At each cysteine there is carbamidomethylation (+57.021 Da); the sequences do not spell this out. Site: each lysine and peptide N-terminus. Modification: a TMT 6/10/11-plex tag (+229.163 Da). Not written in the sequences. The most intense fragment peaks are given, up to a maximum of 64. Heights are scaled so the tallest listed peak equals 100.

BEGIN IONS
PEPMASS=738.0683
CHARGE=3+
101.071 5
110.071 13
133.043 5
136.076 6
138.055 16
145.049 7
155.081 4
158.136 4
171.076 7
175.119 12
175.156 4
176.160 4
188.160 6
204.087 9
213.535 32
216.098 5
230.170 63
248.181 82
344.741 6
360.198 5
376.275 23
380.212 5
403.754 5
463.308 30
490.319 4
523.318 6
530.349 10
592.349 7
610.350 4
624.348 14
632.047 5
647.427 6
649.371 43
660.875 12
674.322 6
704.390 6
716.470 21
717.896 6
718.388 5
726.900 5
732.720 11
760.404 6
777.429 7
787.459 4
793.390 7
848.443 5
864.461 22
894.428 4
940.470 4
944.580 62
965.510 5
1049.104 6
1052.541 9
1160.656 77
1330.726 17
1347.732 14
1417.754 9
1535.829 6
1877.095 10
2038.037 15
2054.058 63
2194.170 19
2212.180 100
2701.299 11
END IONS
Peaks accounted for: 376.275 [y1 +K], 463.308 [y2 +S], 592.349 [y3 +E], 649.371 [y4 +G], 777.429 [y5 +Q], 864.461 [y6 +S], 965.510 [y7 +T], 1052.541 [y8 +S], 716.470 [b2 +KE], 944.580 [b4 +ID], 523.318 [b5++ +T], 1160.656 [b6 +D], 624.348 [b7++ +S], 718.388 [b9++ +TS], 760.404 [y5-NH3], 380.212 [y5-H2O++], 1330.726 [b8-H2O], 1417.754 [b9-H2O], 2212.180 [precursor], 101.071 [immonium Q], 230.170 [tag ion]
Putative IDs:
1) KEIDTDSTSQGESK: confident
Theoretical neutral mass: 2211.1839 Da
Mass error: -0.4 ppm
Explained intensity: 53%
Cleavages seen: 11 of 13
Organism: Homo sapiens
Measured neutral mass: 2211.183 Da
Order not shown by the fragments: K1-E2, I3-D4

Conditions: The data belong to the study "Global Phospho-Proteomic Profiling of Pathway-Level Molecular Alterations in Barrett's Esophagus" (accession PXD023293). The sample was taken from Homo sapiens. Sample conditions: material: esophageal biopsy; multiplexed: Barrett's esophagus, paired adjacent normal and non-Barrett's control biopsies. Digestion: trypsin. The mass spectrometer was Q Exactive HF-X. Note that fragments of known charge are reported as if singly charged.